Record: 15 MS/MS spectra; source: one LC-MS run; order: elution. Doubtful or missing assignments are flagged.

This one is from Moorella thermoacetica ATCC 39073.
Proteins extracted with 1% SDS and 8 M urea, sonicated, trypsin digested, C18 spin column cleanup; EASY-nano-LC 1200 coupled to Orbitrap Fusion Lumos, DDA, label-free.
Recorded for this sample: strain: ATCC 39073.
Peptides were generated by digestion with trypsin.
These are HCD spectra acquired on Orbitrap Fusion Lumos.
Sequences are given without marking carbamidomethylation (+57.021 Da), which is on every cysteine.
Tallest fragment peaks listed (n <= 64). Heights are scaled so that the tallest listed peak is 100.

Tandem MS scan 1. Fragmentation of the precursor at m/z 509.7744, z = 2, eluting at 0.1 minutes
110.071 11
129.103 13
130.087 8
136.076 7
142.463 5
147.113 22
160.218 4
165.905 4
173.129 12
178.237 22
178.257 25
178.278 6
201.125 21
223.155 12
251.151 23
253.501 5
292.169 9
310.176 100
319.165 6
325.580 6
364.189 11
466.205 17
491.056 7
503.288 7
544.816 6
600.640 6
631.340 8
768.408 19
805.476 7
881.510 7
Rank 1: HLHQVEQK
Confidence: very likely, 85%
Other contenders: another sequence or form (long shot, 15%)
Fragment annotation: 147.113 = y1, 503.288 = y4, 631.340 = y5, 768.408 = y6, 251.151 = b2, 129.103 = y1-H2O, 130.087 = y1-NH3, 223.155 = a2, 110.071 = Imm-H

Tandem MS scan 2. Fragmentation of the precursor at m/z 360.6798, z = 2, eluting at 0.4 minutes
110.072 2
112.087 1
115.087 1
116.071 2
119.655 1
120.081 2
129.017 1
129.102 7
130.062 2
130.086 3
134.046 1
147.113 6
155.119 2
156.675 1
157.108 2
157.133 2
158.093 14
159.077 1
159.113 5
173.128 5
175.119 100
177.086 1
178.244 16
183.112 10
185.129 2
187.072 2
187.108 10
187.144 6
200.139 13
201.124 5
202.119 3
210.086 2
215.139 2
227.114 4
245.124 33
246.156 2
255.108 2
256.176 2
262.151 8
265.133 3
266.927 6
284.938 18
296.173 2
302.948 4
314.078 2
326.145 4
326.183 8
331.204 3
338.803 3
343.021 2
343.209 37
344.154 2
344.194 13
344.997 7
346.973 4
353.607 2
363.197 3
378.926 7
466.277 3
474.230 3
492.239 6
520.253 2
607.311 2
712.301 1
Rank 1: unidentified

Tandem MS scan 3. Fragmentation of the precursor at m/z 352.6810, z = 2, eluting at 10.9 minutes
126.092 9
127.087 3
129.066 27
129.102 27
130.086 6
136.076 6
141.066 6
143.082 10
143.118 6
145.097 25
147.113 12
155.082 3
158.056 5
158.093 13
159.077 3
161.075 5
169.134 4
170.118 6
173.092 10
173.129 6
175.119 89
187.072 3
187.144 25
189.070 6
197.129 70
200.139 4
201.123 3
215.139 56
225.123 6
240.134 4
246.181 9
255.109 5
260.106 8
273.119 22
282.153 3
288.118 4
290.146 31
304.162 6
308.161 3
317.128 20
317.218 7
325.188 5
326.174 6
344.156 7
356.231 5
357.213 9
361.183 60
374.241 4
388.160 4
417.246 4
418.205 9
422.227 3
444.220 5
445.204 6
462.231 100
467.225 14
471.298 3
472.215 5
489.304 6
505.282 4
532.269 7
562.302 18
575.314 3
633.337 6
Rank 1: unidentified

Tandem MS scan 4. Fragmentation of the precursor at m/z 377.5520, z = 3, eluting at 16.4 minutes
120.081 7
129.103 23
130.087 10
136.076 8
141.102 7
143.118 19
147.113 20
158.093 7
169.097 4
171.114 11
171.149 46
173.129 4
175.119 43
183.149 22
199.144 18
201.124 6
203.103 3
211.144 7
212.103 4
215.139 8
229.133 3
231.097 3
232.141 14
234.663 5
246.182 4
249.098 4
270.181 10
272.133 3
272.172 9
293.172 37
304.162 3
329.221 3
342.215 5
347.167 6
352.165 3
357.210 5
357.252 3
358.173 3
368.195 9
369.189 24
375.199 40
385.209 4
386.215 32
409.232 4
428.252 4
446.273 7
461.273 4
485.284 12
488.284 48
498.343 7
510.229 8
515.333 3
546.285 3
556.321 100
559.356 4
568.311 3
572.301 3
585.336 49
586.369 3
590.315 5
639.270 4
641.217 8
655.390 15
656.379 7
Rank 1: LKDIAENTVK
Confidence: likely, 70%
Other contenders: another sequence or form (long shot, 30%)
Fragment annotation: 147.113 = y1, 246.182 = y2, 461.273 = y4, 590.315 = y5, 357.210 = b3, 129.103 = y1-H2O, 130.087 = y1-NH3, 572.301 = y5-H2O, 329.221 = a3
Probable second peptide in the scan: VVAVPNR, 2+, precursor 377.73. Ions: 175.119 = y1, 199.144 = b2, 270.181 = b3, 386.215 = y3, 485.284 = y4, 556.321 = y5, 655.390 = y6

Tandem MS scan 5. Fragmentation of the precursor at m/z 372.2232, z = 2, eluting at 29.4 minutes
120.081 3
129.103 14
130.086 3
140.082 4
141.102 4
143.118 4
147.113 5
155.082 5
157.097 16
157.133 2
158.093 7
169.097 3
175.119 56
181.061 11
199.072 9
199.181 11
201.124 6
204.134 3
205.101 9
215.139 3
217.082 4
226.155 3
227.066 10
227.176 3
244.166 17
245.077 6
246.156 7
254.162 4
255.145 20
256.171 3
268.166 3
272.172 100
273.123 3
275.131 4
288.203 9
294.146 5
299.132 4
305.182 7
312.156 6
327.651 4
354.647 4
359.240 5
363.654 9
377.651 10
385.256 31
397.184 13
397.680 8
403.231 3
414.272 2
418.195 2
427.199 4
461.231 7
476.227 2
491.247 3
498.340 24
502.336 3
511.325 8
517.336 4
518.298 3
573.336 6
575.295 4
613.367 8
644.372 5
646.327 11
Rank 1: VAGILDR
Confidence: toss-up, 60%
Other contenders: VAVEVAR (long shot, 10%); another sequence or form (long shot, 30%)
More than one sequence is compatible with the scan.
Fragment annotation, assuming the first: 175.119 = y1, 403.231 = y3, 573.336 = y5, 644.372 = y6, 158.093 = y1-NH3, 273.123 = y2-NH3, 143.118 = a2

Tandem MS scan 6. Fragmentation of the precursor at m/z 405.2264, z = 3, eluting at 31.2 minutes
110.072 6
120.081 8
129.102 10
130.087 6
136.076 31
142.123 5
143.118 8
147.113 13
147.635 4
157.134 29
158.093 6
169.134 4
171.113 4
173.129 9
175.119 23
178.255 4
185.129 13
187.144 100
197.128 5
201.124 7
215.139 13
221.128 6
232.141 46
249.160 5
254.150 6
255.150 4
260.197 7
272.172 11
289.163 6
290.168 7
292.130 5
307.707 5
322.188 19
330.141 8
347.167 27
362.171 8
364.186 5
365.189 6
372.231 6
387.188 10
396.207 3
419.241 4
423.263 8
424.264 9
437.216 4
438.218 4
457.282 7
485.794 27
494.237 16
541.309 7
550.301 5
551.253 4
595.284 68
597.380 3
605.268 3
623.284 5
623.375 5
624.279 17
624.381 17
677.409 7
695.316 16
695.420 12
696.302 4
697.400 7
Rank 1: none found

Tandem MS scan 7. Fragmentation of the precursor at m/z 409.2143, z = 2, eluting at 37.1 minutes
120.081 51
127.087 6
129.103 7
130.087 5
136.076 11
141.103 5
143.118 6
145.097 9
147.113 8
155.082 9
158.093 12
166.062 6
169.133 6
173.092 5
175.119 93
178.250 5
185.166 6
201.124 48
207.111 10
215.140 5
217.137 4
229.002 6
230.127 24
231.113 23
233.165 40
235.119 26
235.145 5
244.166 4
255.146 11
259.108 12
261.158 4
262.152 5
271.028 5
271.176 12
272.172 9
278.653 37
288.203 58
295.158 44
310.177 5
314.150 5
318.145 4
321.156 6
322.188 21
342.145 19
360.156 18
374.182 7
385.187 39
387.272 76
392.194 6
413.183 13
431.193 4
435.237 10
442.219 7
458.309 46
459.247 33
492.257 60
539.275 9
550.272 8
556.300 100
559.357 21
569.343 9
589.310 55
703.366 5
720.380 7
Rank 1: DLPGYPR
Confidence: very likely, 85%
Other contenders: another sequence or form (long shot, 15%)
Fragment annotation: 175.119 = y1, 272.172 = y2, 435.237 = y3, 492.257 = y4, 589.310 = y5, 295.158 = y5++, 158.093 = y1-NH3, 255.146 = y2-NH3, 201.124 = a2, 318.145 = internal-PGY, 136.076 = Imm-Y

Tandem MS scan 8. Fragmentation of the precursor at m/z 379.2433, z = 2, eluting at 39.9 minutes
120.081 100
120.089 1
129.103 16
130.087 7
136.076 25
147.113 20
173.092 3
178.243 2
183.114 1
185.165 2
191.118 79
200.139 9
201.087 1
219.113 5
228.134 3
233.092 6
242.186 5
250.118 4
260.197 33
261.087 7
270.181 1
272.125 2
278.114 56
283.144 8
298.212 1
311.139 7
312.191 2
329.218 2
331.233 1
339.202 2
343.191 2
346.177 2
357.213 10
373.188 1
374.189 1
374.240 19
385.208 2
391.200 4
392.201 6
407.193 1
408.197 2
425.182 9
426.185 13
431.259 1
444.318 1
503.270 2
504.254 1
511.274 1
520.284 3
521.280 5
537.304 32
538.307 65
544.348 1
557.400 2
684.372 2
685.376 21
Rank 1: AEILALK
Confidence: very likely, 85%
Other contenders: another sequence or form (long shot, 15%)
Fragment annotation: 147.113 = y1, 260.197 = y2, 331.233 = y3, 444.318 = y4, 557.400 = y5, 201.087 = b2, 129.103 = y1-H2O, 130.087 = y1-NH3, 242.186 = y2-H2O, 173.092 = a2

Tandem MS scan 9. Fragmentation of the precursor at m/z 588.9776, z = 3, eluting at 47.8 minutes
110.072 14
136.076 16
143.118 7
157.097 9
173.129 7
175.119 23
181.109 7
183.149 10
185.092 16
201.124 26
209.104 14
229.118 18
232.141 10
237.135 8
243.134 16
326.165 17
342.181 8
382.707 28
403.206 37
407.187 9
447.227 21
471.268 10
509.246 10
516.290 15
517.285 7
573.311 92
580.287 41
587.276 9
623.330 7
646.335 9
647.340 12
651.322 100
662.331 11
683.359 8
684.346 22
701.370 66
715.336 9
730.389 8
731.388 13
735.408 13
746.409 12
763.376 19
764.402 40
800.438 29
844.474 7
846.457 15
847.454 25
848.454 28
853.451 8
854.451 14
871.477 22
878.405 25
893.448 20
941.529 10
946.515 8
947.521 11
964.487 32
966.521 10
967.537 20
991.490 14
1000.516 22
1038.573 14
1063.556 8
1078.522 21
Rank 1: none found
Seems to contain ions of: HVTGNAAIEAVQGIGNGR, 3+, precursor 588.64. Ions: 175.119 = y1, 232.141 = y2, 237.135 = b2, 403.206 = y4, 509.246 = b5, 516.290 = y5, 573.311 = y6, 580.287 = b6, 651.322 = b7, 701.370 = y7, 764.402 = b8, 800.438 = y8, 871.477 = y9, 893.448 = b9, 964.487 = b10, 1000.516 = y10, 1063.556 = b11

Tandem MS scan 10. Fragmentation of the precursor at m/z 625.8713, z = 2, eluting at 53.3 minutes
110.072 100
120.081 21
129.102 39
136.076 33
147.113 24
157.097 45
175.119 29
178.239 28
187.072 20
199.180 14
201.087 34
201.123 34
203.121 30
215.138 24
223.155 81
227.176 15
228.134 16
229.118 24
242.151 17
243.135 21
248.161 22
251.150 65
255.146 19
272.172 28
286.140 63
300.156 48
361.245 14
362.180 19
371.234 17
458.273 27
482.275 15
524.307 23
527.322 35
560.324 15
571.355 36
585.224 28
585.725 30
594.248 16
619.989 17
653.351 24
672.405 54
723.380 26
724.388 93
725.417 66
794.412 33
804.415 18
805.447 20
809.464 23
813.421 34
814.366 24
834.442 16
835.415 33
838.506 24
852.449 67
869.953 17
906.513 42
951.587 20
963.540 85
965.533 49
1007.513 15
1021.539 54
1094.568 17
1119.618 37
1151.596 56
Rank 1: EAVLLTPPPSVK
Confidence: very likely, 85%
Other contenders: another sequence or form (long shot, 15%)
Fragment annotation: 147.113 = y1, 527.322 = y5, 725.417 = y7, 838.506 = y8, 951.587 = y9, 201.087 = b2, 300.156 = b3, 129.102 = y1-H2O
Probable second peptide in the scan: VGELQAEYLTK, 2+, precursor 625.84. Ions: 157.097 = b2, 248.161 = y2, 286.140 = b3, 361.245 = y3, 524.307 = y4, 653.351 = y5, 724.388 = y6, 852.449 = y7, 965.533 = y8, 1094.568 = y9, 1151.596 = y10

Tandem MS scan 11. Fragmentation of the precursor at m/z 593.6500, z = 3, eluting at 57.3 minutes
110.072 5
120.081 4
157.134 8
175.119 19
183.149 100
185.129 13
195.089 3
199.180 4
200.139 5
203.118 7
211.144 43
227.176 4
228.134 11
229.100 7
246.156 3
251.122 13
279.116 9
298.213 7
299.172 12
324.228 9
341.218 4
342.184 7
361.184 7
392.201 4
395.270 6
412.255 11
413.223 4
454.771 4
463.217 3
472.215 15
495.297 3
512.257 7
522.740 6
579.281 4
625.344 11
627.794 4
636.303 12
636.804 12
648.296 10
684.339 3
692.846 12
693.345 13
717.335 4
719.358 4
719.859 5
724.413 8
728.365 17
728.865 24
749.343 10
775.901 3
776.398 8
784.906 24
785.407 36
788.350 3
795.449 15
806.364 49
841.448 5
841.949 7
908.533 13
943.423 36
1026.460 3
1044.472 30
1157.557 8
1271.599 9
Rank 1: unknown
Seems to contain ions of: FMLAVLHEAR, 2+, precursor 593.83. Ions: 175.119 = y1, 246.156 = y2, 279.116 = b2, 392.201 = b3, 512.257 = y4, 625.344 = y5, 724.413 = y6, 795.449 = y7, 908.533 = y8

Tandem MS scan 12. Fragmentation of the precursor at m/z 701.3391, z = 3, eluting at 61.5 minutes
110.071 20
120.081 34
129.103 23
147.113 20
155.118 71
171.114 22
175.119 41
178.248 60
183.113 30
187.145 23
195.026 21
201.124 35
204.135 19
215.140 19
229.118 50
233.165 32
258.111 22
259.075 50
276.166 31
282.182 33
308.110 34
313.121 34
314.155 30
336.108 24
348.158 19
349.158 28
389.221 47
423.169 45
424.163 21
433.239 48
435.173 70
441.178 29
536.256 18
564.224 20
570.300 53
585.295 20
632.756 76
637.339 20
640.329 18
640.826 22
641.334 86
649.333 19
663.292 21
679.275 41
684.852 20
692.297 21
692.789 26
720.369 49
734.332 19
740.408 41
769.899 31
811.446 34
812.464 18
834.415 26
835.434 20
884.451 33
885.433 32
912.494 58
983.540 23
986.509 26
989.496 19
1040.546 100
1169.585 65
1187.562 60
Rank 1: no confident match

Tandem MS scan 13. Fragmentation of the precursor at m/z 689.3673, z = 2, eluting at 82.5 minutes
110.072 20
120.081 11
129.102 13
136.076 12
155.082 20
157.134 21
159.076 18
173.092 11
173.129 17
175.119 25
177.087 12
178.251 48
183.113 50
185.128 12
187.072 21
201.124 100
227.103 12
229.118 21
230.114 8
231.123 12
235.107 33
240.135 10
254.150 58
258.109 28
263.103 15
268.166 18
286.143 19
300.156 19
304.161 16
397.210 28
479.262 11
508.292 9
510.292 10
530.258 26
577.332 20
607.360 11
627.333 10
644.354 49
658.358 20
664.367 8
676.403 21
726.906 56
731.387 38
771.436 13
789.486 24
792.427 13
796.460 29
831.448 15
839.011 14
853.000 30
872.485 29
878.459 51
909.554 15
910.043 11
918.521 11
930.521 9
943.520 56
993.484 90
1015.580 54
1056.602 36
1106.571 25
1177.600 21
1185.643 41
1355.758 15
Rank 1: VTAIDFSPGMLAR
Confidence: near certain, 99%
Fragment annotation: 175.119 = y1, 644.354 = y6, 731.387 = y7, 878.459 = y8, 993.484 = y9, 1106.571 = y10, 1177.600 = y11, 201.124 = b2, 627.333 = y6-NH3, 183.113 = b2-H2O, 254.150 = b3-H2O, 173.129 = a2, 300.156 = internal-AID, 120.081 = Imm-F
Probable second peptide in the scan: DLGEAMPGIEIATIKPEER, 3+, precursor 690.36. Ions: 229.118 = b2, 286.143 = b3, 304.161 = y2, 530.258 = y4, 771.436 = y6, 872.485 = y7, 943.520 = y8, 1056.602 = y9, 1185.643 = y10, 1355.758 = y12

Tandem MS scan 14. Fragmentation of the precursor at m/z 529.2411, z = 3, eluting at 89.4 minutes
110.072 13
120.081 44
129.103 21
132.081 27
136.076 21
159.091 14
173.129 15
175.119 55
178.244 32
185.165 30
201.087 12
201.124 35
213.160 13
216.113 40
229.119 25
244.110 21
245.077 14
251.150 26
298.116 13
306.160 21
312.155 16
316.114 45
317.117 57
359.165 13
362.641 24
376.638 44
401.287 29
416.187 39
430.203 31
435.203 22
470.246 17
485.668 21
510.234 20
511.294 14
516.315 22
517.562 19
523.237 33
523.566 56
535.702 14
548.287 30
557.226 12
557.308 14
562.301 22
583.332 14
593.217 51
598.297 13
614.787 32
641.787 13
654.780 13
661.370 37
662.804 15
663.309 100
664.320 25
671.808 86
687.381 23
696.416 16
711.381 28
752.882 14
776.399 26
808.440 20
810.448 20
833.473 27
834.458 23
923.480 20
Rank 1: no confident match
Seems to contain ions of: LHPDVVFLDIEMR, 3+, precursor 528.61. Ions: 175.119 = y1, 251.150 = b2, 306.160 = y2, 435.203 = y3, 548.287 = y4, 562.301 = b5, 661.370 = b6, 663.309 = y5, 776.399 = y6, 808.440 = b7

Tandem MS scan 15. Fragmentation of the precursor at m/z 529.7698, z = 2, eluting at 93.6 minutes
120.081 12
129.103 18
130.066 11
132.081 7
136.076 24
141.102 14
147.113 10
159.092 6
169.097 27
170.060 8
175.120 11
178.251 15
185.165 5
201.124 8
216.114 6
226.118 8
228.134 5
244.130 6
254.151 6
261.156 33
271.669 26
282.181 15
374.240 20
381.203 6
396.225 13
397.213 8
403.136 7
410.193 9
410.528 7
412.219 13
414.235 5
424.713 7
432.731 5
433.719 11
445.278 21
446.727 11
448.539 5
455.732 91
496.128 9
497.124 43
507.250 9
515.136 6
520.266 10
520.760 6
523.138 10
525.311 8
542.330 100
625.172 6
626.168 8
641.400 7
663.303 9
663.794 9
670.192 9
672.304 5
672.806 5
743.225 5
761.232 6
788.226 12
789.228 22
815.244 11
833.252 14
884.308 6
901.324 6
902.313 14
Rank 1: none found